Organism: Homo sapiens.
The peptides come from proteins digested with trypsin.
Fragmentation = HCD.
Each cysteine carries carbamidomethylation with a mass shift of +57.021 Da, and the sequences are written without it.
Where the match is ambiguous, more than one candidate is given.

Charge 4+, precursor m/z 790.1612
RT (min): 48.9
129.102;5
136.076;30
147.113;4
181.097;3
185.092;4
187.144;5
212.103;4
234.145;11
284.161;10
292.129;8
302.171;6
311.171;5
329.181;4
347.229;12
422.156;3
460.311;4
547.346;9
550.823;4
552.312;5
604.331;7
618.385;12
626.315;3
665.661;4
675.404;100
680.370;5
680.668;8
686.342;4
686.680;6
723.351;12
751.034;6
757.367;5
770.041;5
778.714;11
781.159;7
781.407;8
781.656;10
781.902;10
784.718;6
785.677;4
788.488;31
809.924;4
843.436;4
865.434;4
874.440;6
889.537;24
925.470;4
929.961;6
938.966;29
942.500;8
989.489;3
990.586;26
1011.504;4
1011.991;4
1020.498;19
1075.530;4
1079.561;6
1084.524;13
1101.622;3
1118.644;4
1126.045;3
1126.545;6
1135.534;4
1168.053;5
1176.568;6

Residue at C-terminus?
K = lysine.

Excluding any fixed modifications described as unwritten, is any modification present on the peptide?
No reportable modification.

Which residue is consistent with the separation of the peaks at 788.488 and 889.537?
The spacing of 101.049 matches threonine (T), whose residue mass is 101.048.

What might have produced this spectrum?
  TSLLHQYVHKTFYEEYQTTLGASILSK, firm, 99%

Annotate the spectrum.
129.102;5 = y1-H2O
136.076;30 = imm Y
147.113;4 = y1
181.097;3 = ?
185.092;4 = ?
187.144;5 = ?
212.103;4 = ?
234.145;11 = y2
284.161;10 = b3-H2O
292.129;8 = internal QY
302.171;6 = b3
311.171;5 = ?
329.181;4 = internal LGAS
347.229;12 = y3
422.156;3 = internal YEE
460.311;4 = y4
547.346;9 = y5
550.823;4 = y11-H2O²⁺
552.312;5 = b5
604.331;7 = b10²⁺
618.385;12 = y6
626.315;3 = b15³⁺
665.661;4 = ?
675.404;100 = y7
680.370;5 = b6
680.668;8 = b16³⁺
686.342;4 = ?
686.680;6 = ?
723.351;12 = b17³⁺
751.034;6 = ?
757.367;5 = ?
770.041;5 = ?
778.714;11 = ?
781.159;7 = ?
781.407;8 = ?
781.656;10 = ?
781.902;10 = ?
784.718;6 = ?
785.677;4 = ?
788.488;31 = y8
809.924;4 = b13²⁺
843.436;4 = b7
865.434;4 = b14-H2O²⁺
874.440;6 = b14²⁺
889.537;24 = y9
925.470;4 = y16²⁺
929.961;6 = b15-H2O²⁺
938.966;29 = b15²⁺
942.500;8 = b8
989.489;3 = ?
990.586;26 = y10
1011.504;4 = b16-H2O²⁺
1011.991;4 = b16-NH3²⁺
1020.498;19 = b16²⁺
1075.530;4 = b17-H2O²⁺
1079.561;6 = b9
1084.524;13 = b17²⁺
1101.622;3 = y11-NH3
1118.644;4 = y11
1126.045;3 = b18-H2O²⁺
1126.545;6 = b18-NH3²⁺
1135.534;4 = ?
1168.053;5 = ?
1176.568;6 = b19-H2O²⁺

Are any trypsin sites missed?
1, located after K10.